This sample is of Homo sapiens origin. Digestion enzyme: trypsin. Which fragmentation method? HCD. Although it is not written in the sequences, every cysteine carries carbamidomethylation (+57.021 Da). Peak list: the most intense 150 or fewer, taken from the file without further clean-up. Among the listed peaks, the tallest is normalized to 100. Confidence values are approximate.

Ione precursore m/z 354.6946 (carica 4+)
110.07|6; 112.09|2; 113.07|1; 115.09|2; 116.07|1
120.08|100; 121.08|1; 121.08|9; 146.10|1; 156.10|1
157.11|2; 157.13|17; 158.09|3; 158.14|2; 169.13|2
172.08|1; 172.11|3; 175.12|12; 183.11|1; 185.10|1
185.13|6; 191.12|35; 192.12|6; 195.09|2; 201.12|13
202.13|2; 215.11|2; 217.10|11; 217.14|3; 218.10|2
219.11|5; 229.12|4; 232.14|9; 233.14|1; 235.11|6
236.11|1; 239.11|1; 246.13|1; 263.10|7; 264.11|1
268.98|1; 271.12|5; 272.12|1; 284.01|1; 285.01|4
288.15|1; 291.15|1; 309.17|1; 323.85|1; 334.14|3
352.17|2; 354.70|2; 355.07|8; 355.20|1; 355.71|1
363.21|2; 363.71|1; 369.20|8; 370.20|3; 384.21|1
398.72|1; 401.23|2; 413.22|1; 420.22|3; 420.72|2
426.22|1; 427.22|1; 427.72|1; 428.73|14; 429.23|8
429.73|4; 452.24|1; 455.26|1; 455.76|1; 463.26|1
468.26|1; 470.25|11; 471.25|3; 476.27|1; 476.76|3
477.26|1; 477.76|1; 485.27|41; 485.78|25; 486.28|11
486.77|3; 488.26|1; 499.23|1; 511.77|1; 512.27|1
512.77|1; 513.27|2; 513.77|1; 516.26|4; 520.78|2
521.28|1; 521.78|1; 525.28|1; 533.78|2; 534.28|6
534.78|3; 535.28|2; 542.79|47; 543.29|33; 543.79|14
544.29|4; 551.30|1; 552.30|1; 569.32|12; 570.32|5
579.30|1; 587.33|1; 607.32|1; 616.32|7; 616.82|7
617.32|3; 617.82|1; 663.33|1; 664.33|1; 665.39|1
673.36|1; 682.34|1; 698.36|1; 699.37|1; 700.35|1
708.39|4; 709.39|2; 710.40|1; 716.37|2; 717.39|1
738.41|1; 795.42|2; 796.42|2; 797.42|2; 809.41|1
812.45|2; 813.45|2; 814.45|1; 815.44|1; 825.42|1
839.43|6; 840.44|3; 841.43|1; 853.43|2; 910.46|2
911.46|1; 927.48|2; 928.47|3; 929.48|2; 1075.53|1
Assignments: 175.12 -> y1; 232.14 -> y2; 369.20 -> y3; 185.10 -> y3²⁺; 470.25 -> y4; 569.32 -> y5; 363.21 -> y6²⁺; 428.73 -> y7²⁺; 485.27 -> y8²⁺; 323.85 -> y8³⁺; 542.79 -> y9²⁺; 616.32 -> y10²⁺; 185.13 -> b2; 157.11 -> y1-H2O; 158.09 -> y1-NH3; 215.11 -> y2-NH3; 352.17 -> y3-NH3; 452.24 -> y4-H2O; 551.30 -> y5-H2O; 708.39 -> y6-NH3; 839.43 -> y7-NH3; 420.22 -> y7-NH3²⁺; 476.27 -> y8-H2O²⁺; 476.76 -> y8-NH3²⁺; 533.78 -> y9-H2O²⁺; 534.28 -> y9-NH3²⁺; 607.32 -> y10-H2O²⁺; 157.13 -> a2; 354.70 -> parent⁴⁺; 183.11 -> internal-VT-H2O; 191.12 -> internal-AF-CO; 195.09 -> internal-HG; 201.12 -> internal-VT; 219.11 -> internal-AF; 229.12 -> internal-DI; 235.11 -> internal-FD-CO; 239.11 -> internal-TH; 263.10 -> internal-FD; 288.15 -> internal-MR; 401.23 -> internal-IMR; 488.26 -> internal-MRVT; 516.26 -> internal-DIMR; 110.07 -> immonium H; 112.09 -> immonium R-NH3; 120.08 -> immonium F; 121.08 -> immonium F M+1; 158.14 -> a2 M+1; 192.12 -> internal-AF-CO M+1; 202.13 -> internal-VT M+1; 233.14 -> y2 M+1; 236.11 -> internal-FD-CO M+1; 264.11 -> internal-FD M+1; 363.71 -> y6²⁺ M+1; 370.20 -> y3 M+1; 420.72 -> y7-NH3²⁺ M+1; 429.23 -> y7²⁺ M+1; 429.73 -> y7²⁺ M+2; 471.25 -> y4 M+1; 477.26 -> y8-NH3²⁺ M+1; 477.76 -> y8-NH3²⁺ M+2; 485.78 -> y8²⁺ M+1; 486.28 -> y8²⁺ M+2; 486.77 -> y8²⁺ M+3; 534.78 -> y9-NH3²⁺ M+1; 535.28 -> y9-NH3²⁺ M+2; 543.29 -> y9²⁺ M+1; 543.79 -> y9²⁺ M+2; 544.29 -> y9²⁺ M+3; 570.32 -> y5 M+1; 616.82 -> y10²⁺ M+1; 617.32 -> y10²⁺ M+2; 709.39 -> y6-NH3 M+1; 840.44 -> y7-NH3 M+1; 841.43 -> y7-NH3 M+2
Candidates, best first: {"LAFDIMRVTHGR": "99%"}
PTMs: none | Matched intensity: 84% | Backbone bonds with an ion: 10 of 11 | Protein match: Histone-lysine N-methyltransferase SMYD3 (SMYD3, Q9H7B4) | Species: Homo sapiens